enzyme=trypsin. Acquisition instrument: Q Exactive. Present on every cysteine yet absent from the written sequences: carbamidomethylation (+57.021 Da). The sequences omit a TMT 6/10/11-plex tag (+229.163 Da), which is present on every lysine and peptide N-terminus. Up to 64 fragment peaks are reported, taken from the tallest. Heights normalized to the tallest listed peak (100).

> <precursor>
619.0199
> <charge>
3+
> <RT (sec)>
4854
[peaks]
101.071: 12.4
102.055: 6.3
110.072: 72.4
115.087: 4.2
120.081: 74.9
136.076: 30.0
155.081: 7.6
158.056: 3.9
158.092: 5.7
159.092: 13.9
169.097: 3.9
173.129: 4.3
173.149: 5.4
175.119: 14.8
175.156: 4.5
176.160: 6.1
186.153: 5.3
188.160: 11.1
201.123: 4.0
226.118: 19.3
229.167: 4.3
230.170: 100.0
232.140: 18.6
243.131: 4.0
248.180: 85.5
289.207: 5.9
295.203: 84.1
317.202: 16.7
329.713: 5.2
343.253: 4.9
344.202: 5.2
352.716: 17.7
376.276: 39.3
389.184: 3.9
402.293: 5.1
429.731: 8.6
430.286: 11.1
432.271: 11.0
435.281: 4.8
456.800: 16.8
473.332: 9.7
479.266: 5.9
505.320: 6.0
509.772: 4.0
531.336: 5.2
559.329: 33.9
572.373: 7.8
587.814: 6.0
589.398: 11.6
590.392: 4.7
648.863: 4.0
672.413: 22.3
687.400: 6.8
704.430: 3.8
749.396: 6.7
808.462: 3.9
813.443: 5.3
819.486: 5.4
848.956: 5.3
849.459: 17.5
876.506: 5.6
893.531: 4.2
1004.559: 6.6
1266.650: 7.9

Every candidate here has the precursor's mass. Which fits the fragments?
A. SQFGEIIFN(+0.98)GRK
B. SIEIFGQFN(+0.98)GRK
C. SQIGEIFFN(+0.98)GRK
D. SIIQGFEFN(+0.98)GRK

B = SIEIFGQFN(+0.98)GRK. Matched b and y ions: 8 for A, 14 for B, 8 for C and 9 for D.

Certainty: near certain, 99%
Interpreted peaks:
intact tag	230.170
y(3)++	295.203
imm F	120.081
y(1)+	376.276
b(3)+	559.329
b(4)+	672.413
y(4)++	352.716
b(1)+	317.202
imm Q	101.071
y(3)+	589.398
b(2)+	430.286
b(9)+	1266.650
y(3)-NH3+	572.373
y(4)-NH3+	687.400
b(7)+	1004.559
imm E	102.055
a(1)+	289.207
b(6)+	876.506
b(5)+	819.486
y(4)-NH3++	344.202
a(3)+	531.336
a(2)+	402.293
y(9)++	648.863
y(4)+	704.430